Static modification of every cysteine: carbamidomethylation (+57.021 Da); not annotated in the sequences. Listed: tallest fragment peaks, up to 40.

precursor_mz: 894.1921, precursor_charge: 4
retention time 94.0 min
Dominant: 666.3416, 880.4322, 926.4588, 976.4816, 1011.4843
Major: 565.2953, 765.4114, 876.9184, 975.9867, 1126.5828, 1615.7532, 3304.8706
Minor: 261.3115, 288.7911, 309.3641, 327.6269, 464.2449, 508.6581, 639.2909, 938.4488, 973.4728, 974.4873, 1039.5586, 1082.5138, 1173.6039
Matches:
#1 TERPVNSAALSPNYDHVVLGGGQEAMDVTTTSTR, highly likely
PTMs: none | Calculated monoisotopic mass: 3572.7165 Da | Mass error: +6.4 ppm | Explained intensity: 76% | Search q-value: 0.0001 | Source protein: Eukaryotic translation initiation factor 3 subunit I (EIF3I, Q13347) | Measured neutral mass: 3572.739 Da | Residues whose order the peaks leave open: T1-A9, P12-D15, L19-E24, T31-R34
Annotated peaks:
m/z 464.2449: y4
m/z 565.2953: y5
m/z 666.3416: y6
m/z 765.4114: y7
m/z 876.9184: b16++
m/z 880.4322: y8
m/z 926.4588: b9
m/z 975.9867: b18++
m/z 976.4816: b18++ M+1
m/z 1011.4843: y9
m/z 1039.5586: b10
m/z 1082.5138: y10
m/z 1126.5828: b11
m/z 1615.7532: b15

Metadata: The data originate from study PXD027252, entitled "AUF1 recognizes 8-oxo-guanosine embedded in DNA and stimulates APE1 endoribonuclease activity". The material is from Homo sapiens. Conditions of this sample: treatment: bait: dsDNA with 8-oxo-riboG. Protease for the digest: trypsin. Data were collected with HCD fragmentation on Q Exactive.